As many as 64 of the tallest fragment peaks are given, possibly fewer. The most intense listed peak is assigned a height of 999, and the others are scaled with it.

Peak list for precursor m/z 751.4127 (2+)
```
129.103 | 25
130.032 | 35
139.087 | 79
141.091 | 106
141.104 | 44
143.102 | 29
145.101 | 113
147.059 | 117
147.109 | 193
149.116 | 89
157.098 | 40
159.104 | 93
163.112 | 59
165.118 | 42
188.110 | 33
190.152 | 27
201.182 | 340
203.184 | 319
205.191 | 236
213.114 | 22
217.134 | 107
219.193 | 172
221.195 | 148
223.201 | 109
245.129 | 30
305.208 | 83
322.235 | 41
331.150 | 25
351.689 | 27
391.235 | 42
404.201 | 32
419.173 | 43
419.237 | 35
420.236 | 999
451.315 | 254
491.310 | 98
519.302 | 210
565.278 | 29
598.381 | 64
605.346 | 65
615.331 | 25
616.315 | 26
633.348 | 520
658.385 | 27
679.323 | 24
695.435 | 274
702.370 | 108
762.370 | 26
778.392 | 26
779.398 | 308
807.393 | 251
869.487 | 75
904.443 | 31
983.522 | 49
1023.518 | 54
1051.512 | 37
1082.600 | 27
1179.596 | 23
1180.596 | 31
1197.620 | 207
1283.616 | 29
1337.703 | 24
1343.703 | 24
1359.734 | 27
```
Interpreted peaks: b1 (420.236); b3 (633.348); a4 (779.398); y3 (695.435); y1 (451.315); b4 (807.393); b2 (519.302); int(PF-CO) (217.134); a2 (491.310); y4 (869.487); a3 (605.346); y2 (598.381); a6 (1023.518); y5 (983.522); int(C[Propionamide]PF) (419.173); b6 (1051.512); b5 (904.443); int(PF) (245.129); y6 (1082.600); b3-NH3 (616.315); b3-H2O (615.331)
Peptide call: [iTRAQ8plex]-DVNC[Propionamide]PFK[iTRAQ8plex], good
Elemental formula: C53[13C]14H108N16[15N]2O18S; Theoretical neutral mass: 1500.8220 Da; Explained intensity: 51%; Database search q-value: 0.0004; Measured neutral mass: 1500.811 Da

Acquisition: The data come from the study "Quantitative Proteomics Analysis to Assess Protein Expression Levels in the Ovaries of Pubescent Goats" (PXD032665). Species sampled: Capra hircus. Conditions of this sample: strain: Anhui white goat; material: ovary; itraq mix: prepubertal and pubertal ovaries. Digest: trypsin. Acquired on Q Exactive HF.